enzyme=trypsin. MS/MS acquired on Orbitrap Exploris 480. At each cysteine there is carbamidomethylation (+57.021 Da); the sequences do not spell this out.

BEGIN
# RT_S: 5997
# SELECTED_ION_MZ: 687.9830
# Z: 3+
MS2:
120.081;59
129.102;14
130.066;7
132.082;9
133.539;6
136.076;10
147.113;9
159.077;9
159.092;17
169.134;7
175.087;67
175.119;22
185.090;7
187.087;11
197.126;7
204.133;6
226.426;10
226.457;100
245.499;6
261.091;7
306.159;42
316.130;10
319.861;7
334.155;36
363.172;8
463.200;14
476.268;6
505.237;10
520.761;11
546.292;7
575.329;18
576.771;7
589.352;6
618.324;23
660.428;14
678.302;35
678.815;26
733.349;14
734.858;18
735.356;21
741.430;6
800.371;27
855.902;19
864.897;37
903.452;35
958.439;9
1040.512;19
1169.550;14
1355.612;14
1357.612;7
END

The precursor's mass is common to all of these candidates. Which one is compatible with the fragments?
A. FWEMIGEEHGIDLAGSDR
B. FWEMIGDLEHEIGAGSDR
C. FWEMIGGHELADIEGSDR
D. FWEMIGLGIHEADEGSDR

FWEMIGEEHGIDLAGSDR, candidate A.

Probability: 99%
Peak labels: imm(F) (120.081), imm(W) (159.092), y1 (175.119), int EM (261.091), a2 (306.159), int WE (316.130), b2 (334.155), b3 (463.200), y5 (505.237), y10^2 (520.761), y11-17^2 (576.771), y6 (618.324), y7 (733.349), y14^2 (734.858), y14^2 iso1 (735.356), y15^2 (800.371), y16-18^2 (855.902), y16^2 (864.897), y9 (903.452), y10 (1040.512), y11 (1169.550), y13 (1355.612)